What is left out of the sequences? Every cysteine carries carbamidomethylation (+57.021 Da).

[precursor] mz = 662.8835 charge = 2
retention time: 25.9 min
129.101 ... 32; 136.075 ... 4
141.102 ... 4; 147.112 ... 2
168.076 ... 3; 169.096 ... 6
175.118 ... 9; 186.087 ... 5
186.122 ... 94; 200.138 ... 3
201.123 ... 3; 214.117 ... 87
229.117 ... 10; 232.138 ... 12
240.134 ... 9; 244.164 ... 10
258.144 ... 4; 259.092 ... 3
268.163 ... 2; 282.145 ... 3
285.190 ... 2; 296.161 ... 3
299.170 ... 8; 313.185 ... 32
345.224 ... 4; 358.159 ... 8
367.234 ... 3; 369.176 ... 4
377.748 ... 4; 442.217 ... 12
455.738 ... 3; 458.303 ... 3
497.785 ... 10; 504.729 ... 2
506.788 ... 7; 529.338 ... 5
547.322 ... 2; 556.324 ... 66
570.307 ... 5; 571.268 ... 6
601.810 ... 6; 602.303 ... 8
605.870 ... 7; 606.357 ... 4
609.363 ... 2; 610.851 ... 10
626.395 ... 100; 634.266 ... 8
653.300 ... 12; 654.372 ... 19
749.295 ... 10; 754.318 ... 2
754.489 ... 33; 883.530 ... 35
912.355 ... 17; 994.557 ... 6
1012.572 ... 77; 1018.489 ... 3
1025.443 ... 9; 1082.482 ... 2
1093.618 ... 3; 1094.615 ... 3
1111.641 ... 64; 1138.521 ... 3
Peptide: NVVEEKPALIGR (secure)
PTMs: none
Formula: C58H101N17O18
Calculated mass: 1323.7510 Da
Matched intensity: 76%
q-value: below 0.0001
Protein: Obg-like ATPase 1 (ola-1, P91917)
Protein positions: 6-17
Peak assignments: 626.40 -> y6, 186.12 -> a2, 214.12 -> b2, 1012.57 -> y9, 556.32 -> y10(2+), 1111.64 -> y10, 883.53 -> y8, 754.49 -> y7, 313.19 -> b3, 232.14 -> y2, 229.12 -> internal VE, 497.79 -> y9-H2O(2+), 240.13 -> internal EK-H2O, 175.12 -> y1, 358.16 -> internal VEE, 506.79 -> y9(2+), 994.56 -> y9-H2O, 571.27 -> b5, 169.10 -> internal PA, 529.34 -> y5, 377.75 -> y7(2+), 345.22 -> y3, 258.14 -> internal EK, 141.10 -> internal PA-CO, 201.12 -> internal VE-CO, 296.16 -> b3-NH3, 1094.62 -> y10-NH3, 259.09 -> internal EE, 458.30 -> y4, 1093.62 -> b10, 609.36 -> y6-NH3, 285.19 -> a3

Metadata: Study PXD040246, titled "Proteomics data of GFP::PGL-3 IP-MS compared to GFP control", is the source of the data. Biological source: Caenorhabditis elegans. Recorded for this sample: material: embryos; treatment: heat stress (26 °C); extract: GFP-Trap immunoprecipitation. Proteins were subjected to digestion with trypsin. MS instrument: Orbitrap Exploris 480 | fragmentation: HCD.